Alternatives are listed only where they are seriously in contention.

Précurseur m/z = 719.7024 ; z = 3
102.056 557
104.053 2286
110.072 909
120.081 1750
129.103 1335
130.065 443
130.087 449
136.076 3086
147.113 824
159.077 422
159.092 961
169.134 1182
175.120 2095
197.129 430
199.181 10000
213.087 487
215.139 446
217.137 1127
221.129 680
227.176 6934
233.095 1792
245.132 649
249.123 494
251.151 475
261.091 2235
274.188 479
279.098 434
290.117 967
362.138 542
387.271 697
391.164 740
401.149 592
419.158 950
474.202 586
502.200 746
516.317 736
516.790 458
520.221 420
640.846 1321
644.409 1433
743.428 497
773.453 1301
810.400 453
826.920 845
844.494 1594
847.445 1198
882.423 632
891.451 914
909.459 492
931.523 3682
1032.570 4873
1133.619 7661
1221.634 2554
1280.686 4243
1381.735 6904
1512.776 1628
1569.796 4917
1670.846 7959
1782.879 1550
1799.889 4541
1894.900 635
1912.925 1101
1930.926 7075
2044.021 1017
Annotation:
  175.120 y1+ +R
  274.188 y2+ +V
  387.271 y3+ +I
  516.317 y4+ +E
  644.409 y5+ +K
  773.453 y6+ +E
  844.494 y7+ +A
  931.523 y8+ +S
  1032.570 y9+ +T
  516.790 y9++
  1133.619 y10+ +T
  1280.686 y11+ +F
  640.846 y11++
  1381.735 y12+ +T
  1512.776 y13+ +M
  1569.796 y14+ +G
  1670.846 y15+ +T
  1799.889 y16+ +E
  1930.926 y17+ +M
  2044.021 y18+ +L
  227.176 b2+ +IL
  826.920 y15-H2O++
  891.451 y16-H2O++
  1912.925 y17-H2O+
  199.181 a2+
  159.077 internal TG
  217.137 internal LM-CO
  221.129 internal TF-CO
  233.095 internal MT
  245.132 internal LM
  249.123 internal TF
  261.091 internal ME
  290.117 internal TGM
  362.138 internal MET
  391.164 internal TGMT
  419.158 internal METG
  102.056 imm. E
  104.053 imm. M
  120.081 imm. F
Peptide: ILMETGMTFTTSAEKEIVR (99%)
Theoretical neutral mass: 2156.0857 Da; Precursor mass error: -0.2 ppm; Explained intensity: 82%; Bond coverage: 18 of 18; Organism: Trypanosoma brucei; Residues whose order the peaks leave open: none

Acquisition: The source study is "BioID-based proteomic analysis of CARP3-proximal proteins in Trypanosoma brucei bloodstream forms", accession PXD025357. The biological material was derived from Trypanosoma brucei. The sample: material: cells; time: bloodstream form. Proteins were digested with trypsin. Spectra were acquired on Q Exactive. Charge deconvolution was applied to those fragments whose charge was readable.